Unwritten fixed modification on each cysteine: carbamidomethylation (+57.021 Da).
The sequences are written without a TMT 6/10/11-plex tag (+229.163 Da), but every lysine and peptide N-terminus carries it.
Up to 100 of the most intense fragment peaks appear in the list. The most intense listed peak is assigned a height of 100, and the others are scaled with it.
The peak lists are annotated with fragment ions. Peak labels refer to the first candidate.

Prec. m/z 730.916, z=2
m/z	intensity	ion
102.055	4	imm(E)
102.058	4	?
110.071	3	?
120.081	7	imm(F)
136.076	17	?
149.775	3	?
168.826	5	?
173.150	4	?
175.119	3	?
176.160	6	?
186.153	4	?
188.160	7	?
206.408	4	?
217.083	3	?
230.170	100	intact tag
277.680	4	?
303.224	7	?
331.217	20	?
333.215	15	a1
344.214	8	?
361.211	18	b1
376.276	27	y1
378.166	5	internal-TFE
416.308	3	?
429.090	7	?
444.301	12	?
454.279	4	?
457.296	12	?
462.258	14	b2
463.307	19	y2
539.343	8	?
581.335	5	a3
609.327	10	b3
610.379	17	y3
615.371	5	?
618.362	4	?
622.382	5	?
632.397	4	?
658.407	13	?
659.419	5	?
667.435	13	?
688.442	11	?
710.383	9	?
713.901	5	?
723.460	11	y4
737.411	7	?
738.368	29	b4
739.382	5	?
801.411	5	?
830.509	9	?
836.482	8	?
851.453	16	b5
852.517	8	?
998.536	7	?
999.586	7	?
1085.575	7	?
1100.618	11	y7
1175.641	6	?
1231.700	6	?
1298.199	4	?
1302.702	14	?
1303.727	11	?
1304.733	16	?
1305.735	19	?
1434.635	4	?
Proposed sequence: MTFELFSK (very high)
Modified residues: only the fixed ones | Share of listed intensity explained: 46% | Bonds covered: 7 of 7 | Protein's organism: Rattus norvegicus

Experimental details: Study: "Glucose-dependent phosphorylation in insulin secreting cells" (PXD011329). Sample origin: Rattus norvegicus. Sample details: strain: INS-1E; material: cell lysate; medium: Krebs-Ringer bicarbonate HEPES buffer; multiplexed conditions: high glucose 16.7 mM and low glucose 2.5 mM at 5, 30 and 60 min. The proteins had been digested by trypsin. The experiment used LTQ Orbitrap Elite as its mass spectrometer.